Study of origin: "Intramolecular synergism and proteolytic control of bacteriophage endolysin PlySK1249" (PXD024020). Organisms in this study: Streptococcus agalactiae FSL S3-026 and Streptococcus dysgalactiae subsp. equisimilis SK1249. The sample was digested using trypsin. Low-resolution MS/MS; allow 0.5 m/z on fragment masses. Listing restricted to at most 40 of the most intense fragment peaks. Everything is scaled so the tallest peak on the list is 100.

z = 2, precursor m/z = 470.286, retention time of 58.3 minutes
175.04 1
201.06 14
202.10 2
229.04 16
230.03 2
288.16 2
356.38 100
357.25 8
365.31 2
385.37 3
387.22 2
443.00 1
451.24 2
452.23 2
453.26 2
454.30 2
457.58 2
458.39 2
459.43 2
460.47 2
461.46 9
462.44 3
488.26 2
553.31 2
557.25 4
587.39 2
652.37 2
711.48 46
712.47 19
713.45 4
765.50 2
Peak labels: 201.06: a2; 229.04: b2; 288.16: y2; 356.38: y6 2+; 461.46: precursor-H2O 2+; 553.31: b5; 652.37: b6; 711.48: y6; 712.47: y6 13C; 765.50: b7
Ranking:
  DIPNLVLR (very strong)
Mods: none
Formula: C42H74N12O12
Share of listed intensity explained: 81%
Backbone bonds with an ion: 4 of 7
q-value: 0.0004
Neutral mass: 938.557 Da
Residues the ladder does not order: D1-I2, P3-L5